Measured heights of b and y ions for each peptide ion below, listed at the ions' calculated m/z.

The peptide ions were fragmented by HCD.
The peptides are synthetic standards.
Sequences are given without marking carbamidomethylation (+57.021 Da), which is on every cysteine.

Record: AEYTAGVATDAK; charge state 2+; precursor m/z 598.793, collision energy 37
147.113 20 y1
201.087 100 b2
218.150 59 y2
333.177 33 y3
364.150 11 b3
417.222 1 y9(2+)
434.225 48 y4
505.262 68 y5
593.257 1 b6
604.330 15 y6
661.352 80 y7
732.389 71 y8
763.362 3 b8
833.436 48 y9
996.500 21 y10

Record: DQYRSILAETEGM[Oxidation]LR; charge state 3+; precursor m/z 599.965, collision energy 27
175.119 17 y1
244.093 19 b2
288.203 12 y2
311.155 2 y5(2+)
361.679 32 y6(2+)
382.190 14 b6(2+)
426.200 4 y7(2+)
435.238 5 y3
438.732 27 b7(2+)
461.719 3 y8(2+)
474.251 26 b8(2+)
492.260 89 y4
518.261 3 y9(2+)
538.772 16 b9(2+)
563.257 3 b4
589.296 11 b10(2+)
621.302 75 y5
650.289 13 b5
696.369 4 y12(2+)
722.350 100 y6
763.373 75 b6
777.901 15 y13(2+)
851.393 39 y7
876.457 72 b7
922.430 31 y8
947.495 57 b8
1035.514 6 y9
1076.537 23 b9
1177.585 2 b10

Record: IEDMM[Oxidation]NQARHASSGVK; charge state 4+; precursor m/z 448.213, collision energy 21
147.113 2 y1
243.134 14 b2
274.656 1 y6(2+)
358.161 2 b3
385.539 1 y11(3+)
390.235 1 y4
414.850 1 b10(3+)
421.236 1 y8(2+)
434.551 2 y12(3+)
438.529 1 b11(3+)
456.754 7 y9(2+)
477.267 2 y5
478.231 6 y13(3+)
489.201 1 b4
515.558 1 b14(3+)
516.573 100 y14(3+)
520.783 2 y10(2+)
548.580 1 b15(3+)
559.587 71 y15(3+)
577.805 6 y11(2+)
621.771 2 b10(2+)
651.323 5 y12(2+)
685.363 1 y7
716.843 2 y13(2+)
772.833 3 b14(2+)
774.356 1 y14(2+)

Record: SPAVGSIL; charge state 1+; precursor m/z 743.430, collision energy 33
185.092 19 b2
245.186 6 y2
256.129 100 b3
332.218 1 y3
355.198 36 b4
389.239 2 y4
412.219 23 b5
488.308 6 y5
499.251 20 b6
612.335 9 b7
656.398 4 y7

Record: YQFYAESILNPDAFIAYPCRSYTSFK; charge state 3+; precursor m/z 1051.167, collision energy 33
147.113 5 y1
292.129 100 b2
294.181 6 y2
381.213 7 y3
439.198 32 b3
482.261 6 y4
573.274 3 y9(2+)
602.261 2 b4
645.324 3 y5
673.298 2 b5
690.324 2 y11(2+)
732.356 2 y6
746.866 2 y12(2+)
802.341 1 b6
820.401 1 y13(2+)
855.919 4 y14(2+)
888.457 2 y7
913.433 1 y15(2+)
961.959 14 y16(2+)
1002.457 1 b8
1018.980 5 y17(2+)
1048.488 2 y8
1075.522 6 y18(2+)
1132.064 1 y19(2+)
1145.541 27 y9
1175.580 3 y20(2+)
1275.620 3 y22(2+)
1308.604 11 y10
1379.641 15 y11
1492.725 7 y12
1494.715 4 y25(2+)
1639.794 4 y13
1710.831 4 y14
1825.858 1 y15
1922.911 7 y16

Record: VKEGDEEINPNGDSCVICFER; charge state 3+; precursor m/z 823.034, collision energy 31
175.119 20 y1
228.171 9 b2
304.162 13 y2
306.134 3 y4(2+)
357.213 6 b3
362.676 3 y5(2+)
394.177 2 b7(2+)
451.230 27 y3
492.225 3 y7(2+)
507.741 5 b9(2+)
529.262 9 b5
611.261 88 y4
641.799 3 b12(2+)
658.304 9 b6
678.787 2 y11(2+)
699.313 3 b13(2+)
724.345 100 y5
727.314 48 y12(2+)
742.829 2 b14(2+)
784.335 5 y13(2+)
787.347 27 b7
823.413 88 y6
900.431 29 b8
983.444 28 y7
1014.474 57 b9
1070.476 29 y8
1185.503 10 y9
1225.570 6 b11
1242.524 30 y10
1356.567 9 y11
1453.620 11 y12

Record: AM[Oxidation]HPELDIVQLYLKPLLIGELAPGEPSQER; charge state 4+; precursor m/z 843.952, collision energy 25
175.119 2 y1
304.162 1 y2
308.656 1 y5(2+)
356.139 2 b3
432.220 1 y3
450.215 58 y8(2+)
462.218 1 b8(2+)
485.733 8 y9(2+)
511.752 2 b9(2+)
519.252 1 y4
575.782 7 b10(2+)
616.305 20 y5
632.324 10 b11(2+)
664.373 1 b17(3+)
695.318 1 b6
702.067 3 b18(3+)
713.855 5 b12(2+)
721.075 3 b19(3+)
745.348 3 y6
764.089 1 b20(3+)
770.397 2 b13(2+)
802.369 8 y7
810.345 1 b7
834.445 2 b14(2+)
893.497 1 y24(3+)
899.422 100 y8
917.507 1 y17(2+)
923.429 5 b8
939.513 5 b16(2+)
970.459 12 y9
974.049 1 y18(2+)
996.055 14 b17(2+)
1006.557 1 y27(3+)
1022.498 6 b9
1052.597 9 b18(2+)
1055.581 2 y19(2+)
1081.108 6 b19(2+)
1083.543 2 y10
1145.629 25 b20(2+)
1150.556 4 b10
1202.171 3 b21(2+)
1237.690 7 b22(2+)
1263.640 4 b11
1426.703 3 b12
1539.788 3 b13

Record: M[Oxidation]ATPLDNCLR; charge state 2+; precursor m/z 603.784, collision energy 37
175.119 8 y1
219.080 64 b2
288.203 2 y2
320.127 9 b3
444.224 12 y7(2+)
448.234 2 y3
494.748 1 y8(2+)
562.277 31 y4
677.304 23 y5
790.388 17 y6
887.440 100 y7
988.488 11 y8
1059.525 4 y9

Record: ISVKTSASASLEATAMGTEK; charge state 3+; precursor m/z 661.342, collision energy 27
147.113 38 y1
201.123 24 b2
276.155 10 y2
377.203 10 y3
434.225 24 y4
466.756 21 b10(2+)
523.298 11 b11(2+)
565.265 55 y5
587.819 25 b12(2+)
636.302 68 y6
737.350 82 y7
803.411 19 b17(2+)
808.387 98 y8
845.473 23 b9
932.505 53 b10
937.430 100 y9
1045.589 14 b11
1050.514 12 y10

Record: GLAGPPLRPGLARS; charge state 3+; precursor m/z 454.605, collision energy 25
171.113 17 b2
242.150 4 b3
299.171 2 b4
300.677 1 y6(2+)
333.188 1 y3
378.727 1 y7(2+)
381.735 1 b8(2+)
396.224 1 b5
430.261 1 b9(2+)
435.269 1 y8(2+)
483.796 12 y9(2+)
503.294 1 y5
532.322 32 y10(2+)
560.833 52 y11(2+)
596.352 100 y12(2+)
600.346 1 y6
606.361 1 b7
652.893 1 y13(2+)

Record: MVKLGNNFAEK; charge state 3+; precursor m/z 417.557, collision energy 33
147.113 100 y1
231.116 18 b2
247.634 4 y4(2+)
276.155 33 y2
347.193 79 y3
359.211 2 b3
452.739 2 b8(2+)
472.295 6 b4
494.261 40 y4
510.777 50 y9(2+)
529.317 7 b5
560.311 11 y10(2+)
608.304 14 y5
643.360 6 b6
722.347 9 y6
757.403 10 b7
779.368 56 y7
892.452 73 y8
1020.547 4 y9

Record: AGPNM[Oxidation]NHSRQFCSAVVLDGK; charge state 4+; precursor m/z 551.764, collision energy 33
129.066 32 b2
147.113 35 y1
204.134 100 y2
226.119 12 b3
266.160 4 y5(2+)
319.161 58 y3
432.245 68 y4
487.197 4 b5
531.314 77 y5
622.298 4 y16(3+)
628.783 4 b11(2+)
630.382 41 y6
660.312 5 y17(3+)
692.663 25 y18(3+)
701.419 12 y7
708.798 7 b12(2+)
711.670 17 y19(3+)
733.875 23 y13(2+)
738.299 5 b7
752.314 37 b13(2+)
787.833 20 b14(2+)
837.367 10 b15(2+)
859.426 6 y15(2+)
948.482 5 y9

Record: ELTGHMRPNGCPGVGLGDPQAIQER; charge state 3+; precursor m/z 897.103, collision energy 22
175.119 11 y1
421.230 16 y7(2+)
432.220 10 y3
616.341 7 y5
627.279 18 b11(2+)
704.316 15 b13(2+)
718.878 35 y14(2+)
753.851 45 b14(2+)
782.361 20 b15(2+)
825.404 22 b7
838.903 41 b16(2+)
841.453 100 y7
867.414 10 b17(2+)
924.928 63 b18(2+)
956.480 14 y8
1013.501 34 y9
1093.521 11 b10
1126.585 12 y10
1183.607 31 y11
1253.551 10 b11
1436.749 11 y14

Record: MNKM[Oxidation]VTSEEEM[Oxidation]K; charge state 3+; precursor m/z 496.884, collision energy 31
147.113 15 y1
246.091 14 b2
294.148 29 y2
310.648 4 b5(2+)
361.172 18 b6(2+)
374.186 12 b3
384.658 4 y6(2+)
423.191 15 y3
435.181 3 y7(2+)
469.210 4 b8(2+)
521.221 14 b4
552.233 42 y4
598.252 3 b10(2+)
620.289 18 b5
622.281 27 y10(2+)
679.302 44 y11(2+)
681.276 35 y5
721.337 4 b6
768.308 100 y6
808.369 3 b7
869.356 31 y7
968.424 12 y8
1115.459 12 y9